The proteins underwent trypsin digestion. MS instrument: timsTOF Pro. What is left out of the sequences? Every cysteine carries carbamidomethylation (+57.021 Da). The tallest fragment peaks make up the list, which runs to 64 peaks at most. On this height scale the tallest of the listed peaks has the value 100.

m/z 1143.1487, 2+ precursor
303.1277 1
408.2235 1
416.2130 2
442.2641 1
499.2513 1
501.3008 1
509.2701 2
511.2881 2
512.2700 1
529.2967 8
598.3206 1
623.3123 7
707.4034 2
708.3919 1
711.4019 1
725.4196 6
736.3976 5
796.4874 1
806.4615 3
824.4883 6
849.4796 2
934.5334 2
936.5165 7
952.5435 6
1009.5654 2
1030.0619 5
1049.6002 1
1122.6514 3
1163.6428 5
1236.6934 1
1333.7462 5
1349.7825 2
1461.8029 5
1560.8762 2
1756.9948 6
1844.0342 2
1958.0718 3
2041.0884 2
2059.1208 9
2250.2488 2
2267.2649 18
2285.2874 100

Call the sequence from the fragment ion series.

Precursor: m/z 1143.1487; charge: 2+; neutral mass: 2284.283 Da.

y series, read from the C-terminus, beginning at water plus a proton (19.018):
y(n) 408.2235: +389.2057 = a stretch that the mass alone does not identify
y(n) 509.2701: +101.0466 = T
y(n) 623.3123: +114.0422 = N
y(n) 736.3976: +113.0853 = L/I
y(n) 849.4796: +113.0820 = L/I
y(n) 936.5165: +87.0369 = S
y(n) 1049.6002: +113.0837 = L/I
y(n) 1163.6428: +114.0426 = N
y(n) 1333.7462: +170.1034 = a mass that would fit A + V, or G + L/I
y(n) 1461.8029: +128.0567 = Q
y(n) 1560.8762: +99.0733 = V
y(n) 1756.9948: +196.1186 = a mass that would fit P + V
y(n) 1844.0342: +87.0394 = S
y(n) 1958.0718: +114.0376 = N
y(n) 2059.1208: +101.0490 = T
How far from the last y ion to MH+? 226.17 = a mass that would fit L/I + L/I

b-ion series, N-terminus onward, starting at 1.007 (a proton):
b(n) 442.2641: +441.2568 = a stretch that the mass alone does not identify
b(n) 529.2967: +87.0326 = S
b(n) 725.4196: +196.1229 = a mass that would fit P + V
b(n) 824.4883: +99.0687 = V
b(n) 952.5435: +128.0552 = Q
b(n) 1009.5654: +57.0219 = G
b(n) 1122.6514: +113.0860 = L/I
b(n) 1236.6934: +114.0420 = N
b(n) 1349.7825: +113.0891 = L/I

So far the sequence reads [226.17]TNS[196.1229]VQGLNLSLLNT[389.2057], with masses in place of the unread parts. L stands for leucine or isoleucine, which have the same mass.

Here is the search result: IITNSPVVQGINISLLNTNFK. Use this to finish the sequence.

226.17 = II (calculated 226.168)
196.1229 = PV (calculated 196.121)
389.2057 = NFK (calculated 389.206)
Whole peptide: calculated 2284.279 Da, measured 2284.283.

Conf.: 99%
Peak identities:
parent	2285.2874
y19	2059.1208
b5	529.2967
y5	623.3123
y8	936.5165
b8	824.4883
y16	1756.9948
b9	952.5435
b7	725.4196
y12	1333.7462
y13	1461.8029
y10	1163.6428
y6	736.3976
y19++	1030.0619
b11	1122.6514
y18	1958.0718
y7	849.4796
y17	1844.0342
b5-H2O	511.2881
y4	509.2701
b13	1349.7825
b7-H2O	707.4034
y14	1560.8762
internal ITNS	416.2130
b10	1009.5654
y19-H2O	2041.0884
b9-H2O	934.5334
a5	501.3008
y9	1049.6002
a8	796.4874
b5-NH3	512.2700
internal TNS	303.1277
y3	408.2235
b12	1236.6934
b4	442.2641
b7-NH3	708.3919